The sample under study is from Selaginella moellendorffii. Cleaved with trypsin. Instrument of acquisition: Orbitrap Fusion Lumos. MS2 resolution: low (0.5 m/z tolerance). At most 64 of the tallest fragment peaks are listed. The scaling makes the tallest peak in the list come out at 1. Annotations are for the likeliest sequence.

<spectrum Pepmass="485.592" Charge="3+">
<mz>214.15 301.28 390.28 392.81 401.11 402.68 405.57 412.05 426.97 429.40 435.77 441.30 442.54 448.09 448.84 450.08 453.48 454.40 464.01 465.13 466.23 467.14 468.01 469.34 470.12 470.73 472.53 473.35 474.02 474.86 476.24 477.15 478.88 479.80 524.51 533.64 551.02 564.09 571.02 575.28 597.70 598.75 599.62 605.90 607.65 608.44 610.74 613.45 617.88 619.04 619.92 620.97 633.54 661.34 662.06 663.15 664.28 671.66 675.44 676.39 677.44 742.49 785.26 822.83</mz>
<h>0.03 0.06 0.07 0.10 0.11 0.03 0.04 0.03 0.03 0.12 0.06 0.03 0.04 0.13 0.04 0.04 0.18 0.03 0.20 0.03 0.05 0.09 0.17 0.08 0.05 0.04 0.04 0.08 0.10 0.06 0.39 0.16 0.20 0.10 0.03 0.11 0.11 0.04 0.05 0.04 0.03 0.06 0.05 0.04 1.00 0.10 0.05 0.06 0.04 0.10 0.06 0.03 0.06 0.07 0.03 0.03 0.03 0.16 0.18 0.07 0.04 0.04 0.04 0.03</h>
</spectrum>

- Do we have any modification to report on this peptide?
  No modification to report.

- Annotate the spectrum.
  390.28,y4
429.40,y8++
551.02,y10++
607.65,y11++
671.66,y12++
448.09,y12+++
469.34,b4
476.24,b8++
533.64,b9++
214.15,a2

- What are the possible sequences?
  - LKINESHQDVGSK, probability 0.99

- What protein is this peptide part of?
  phosphoglucomutase (alpha-D-glucose-1,6-bisphosphate-dependent) (SELMODRAFT_118454, D8SJK1), residues 430 to 442 (shared; other genes: 1).

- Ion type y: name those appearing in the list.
  y4, y8, y10, y11 and y12.

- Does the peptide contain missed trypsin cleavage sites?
  It contains 1, located after K2.